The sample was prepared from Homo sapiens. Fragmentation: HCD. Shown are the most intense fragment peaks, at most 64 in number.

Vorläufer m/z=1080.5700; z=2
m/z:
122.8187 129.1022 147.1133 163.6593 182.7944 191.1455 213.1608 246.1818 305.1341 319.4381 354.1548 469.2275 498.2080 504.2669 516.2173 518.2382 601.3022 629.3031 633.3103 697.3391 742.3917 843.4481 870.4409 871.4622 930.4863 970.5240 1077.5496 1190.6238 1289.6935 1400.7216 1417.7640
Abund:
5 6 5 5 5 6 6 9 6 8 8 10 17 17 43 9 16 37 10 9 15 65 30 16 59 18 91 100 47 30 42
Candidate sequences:
* [Acetyl]-RC[Carbamidomethyl]SALLQVIFSPLEEEVK: 0.99
Mods: acetylation on the N-terminus and carbamidomethylation on C2; Molecular formula: C96H158N24O30S; Theoretical neutral mass: 2159.1296 Da; Share of listed intensity explained: 70%; Neutral mass: 2159.125 Da; Residues the ladder does not order: R1-L6, P12-L13
Assigned peaks:
* 129.1022 = y1-H2O
* 147.1133 = y1
* 213.1608 = internal-VI
* 246.1818 = y2
* 469.2275 = internal-PLEE
* 504.2669 = y4
* 633.3103 = y5
* 697.3391 = internal-PLEEEV
* 843.4481 = y7
* 930.4863 = y8
* 970.5240 = b8
* 1077.5496 = y9
* 1190.6238 = y10
* 1289.6935 = y11
* 1400.7216 = y12-NH3
* 1417.7640 = y12